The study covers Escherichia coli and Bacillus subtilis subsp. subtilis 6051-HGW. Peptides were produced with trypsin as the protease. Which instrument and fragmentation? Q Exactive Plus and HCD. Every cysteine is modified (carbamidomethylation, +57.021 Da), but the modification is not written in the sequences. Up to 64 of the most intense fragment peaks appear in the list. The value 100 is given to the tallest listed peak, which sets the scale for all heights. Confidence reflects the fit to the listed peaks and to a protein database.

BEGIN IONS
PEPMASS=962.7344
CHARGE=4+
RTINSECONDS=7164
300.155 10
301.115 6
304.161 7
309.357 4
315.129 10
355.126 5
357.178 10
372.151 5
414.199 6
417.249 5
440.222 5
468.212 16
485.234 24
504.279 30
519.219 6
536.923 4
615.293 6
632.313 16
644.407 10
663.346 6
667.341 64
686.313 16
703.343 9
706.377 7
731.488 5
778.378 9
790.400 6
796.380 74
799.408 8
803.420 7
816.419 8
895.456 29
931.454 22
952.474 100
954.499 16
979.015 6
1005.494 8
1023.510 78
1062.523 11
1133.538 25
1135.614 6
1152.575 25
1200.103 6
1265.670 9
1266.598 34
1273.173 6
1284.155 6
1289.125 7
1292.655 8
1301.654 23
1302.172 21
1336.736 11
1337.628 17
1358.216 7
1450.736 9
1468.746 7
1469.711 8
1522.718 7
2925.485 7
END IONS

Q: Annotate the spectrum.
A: 300.16: b(3) | 301.12: int DNA | 304.16: y(2) | 315.13: int ANE | 357.18: int EAGV | 372.15: int NEAG | 414.20: b(4) | 417.25: y(3) | 468.21: b(5)-NH3 | 485.23: b(5) | 504.28: y(4) | 632.31: b(6) | 667.34: y(5) | 686.31: b(7)-NH3 | 703.34: b(7) | 778.38: y(6)-H2O | 796.38: y(6) | 799.41: b(8)-NH3 | 816.42: b(8) | 895.46: y(7) | 931.45: b(9) | 952.47: y(8) | 1005.49: y(9)-H2O | 1023.51: y(9) | 1133.54: b(11) | 1152.58: y(10) | 1266.60: y(11) | 1273.17: y(24) 2+ | 1292.66: y(25)-H2O 2+ | 1301.65: y(25) 2+ | 1337.63: y(12) | 1358.22: y(26) 2+ | 1450.74: y(13) | 1468.75: b(30)-NH3 2+

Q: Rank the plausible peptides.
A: AIDNAFALDMALGGSTNTVLHTLALANEAGVEYSLER 99%

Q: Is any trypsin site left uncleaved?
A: Count: 0.

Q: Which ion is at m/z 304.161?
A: The m/z 304.161 peak is y(2), meaning the last 2 residues (ER), charge 1+.

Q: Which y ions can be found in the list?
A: y2, y3, y4, y5, y6, y7, y8, y9, y10, y11, y12, y13, y24, y25 and y26.

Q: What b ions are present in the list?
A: b3, b4, b5, b6, b7, b8, b9 and b11.